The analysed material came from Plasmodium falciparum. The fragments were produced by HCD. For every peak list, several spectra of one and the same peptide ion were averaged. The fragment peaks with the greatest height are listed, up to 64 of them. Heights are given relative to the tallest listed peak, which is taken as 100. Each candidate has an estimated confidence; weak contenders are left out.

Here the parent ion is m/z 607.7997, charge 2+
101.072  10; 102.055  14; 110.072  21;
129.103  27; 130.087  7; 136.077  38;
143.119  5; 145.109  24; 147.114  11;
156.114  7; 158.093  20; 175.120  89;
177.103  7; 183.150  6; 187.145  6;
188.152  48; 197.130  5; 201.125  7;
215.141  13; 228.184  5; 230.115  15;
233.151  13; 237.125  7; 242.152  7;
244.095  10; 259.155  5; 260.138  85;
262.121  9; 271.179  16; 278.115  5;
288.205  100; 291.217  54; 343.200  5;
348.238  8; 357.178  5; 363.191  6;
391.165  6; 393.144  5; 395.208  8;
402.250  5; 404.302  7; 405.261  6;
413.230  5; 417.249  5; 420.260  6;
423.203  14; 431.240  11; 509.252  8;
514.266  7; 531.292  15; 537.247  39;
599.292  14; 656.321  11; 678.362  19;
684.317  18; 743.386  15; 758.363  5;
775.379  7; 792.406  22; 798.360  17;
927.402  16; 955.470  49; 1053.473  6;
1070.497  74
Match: [+144.1021]-DYNFNELR
Conf.: confident, 99%
Lower-ranked matches: none in contention
Molecular formula: C51[13C]3H79N14[15N]O17
Monoisotopic mass: 1213.5849 Da
Share of listed intensity explained: 61%
Backbone bonds with an ion: 7 of 7
Source protein: Flap endonuclease 1 (FEN1, Q7K734)
Location: 326-333
Order not shown by the fragments: none
Marked peaks:
ion	m/z
immonium E	102.055
immonium Y	136.077
cleaved tag	145.109
y1-NH3	158.093
y1	175.120
internal NE	244.095
b1	260.138
internal NF	262.121
y2-NH3	271.179
internal YN	278.115
y2	288.205
internal NEL	357.178
internal FNE	391.165
a2	395.208
y3	417.249
b2	423.203
a3	509.252
y4-NH3	514.266
y4	531.292
b3	537.247
prec-NH3++	599.292
a4	656.321
y5	678.362
b4	684.317
y6-NH3	775.379
y6	792.406
b5	798.360
b6	927.402
y7	955.470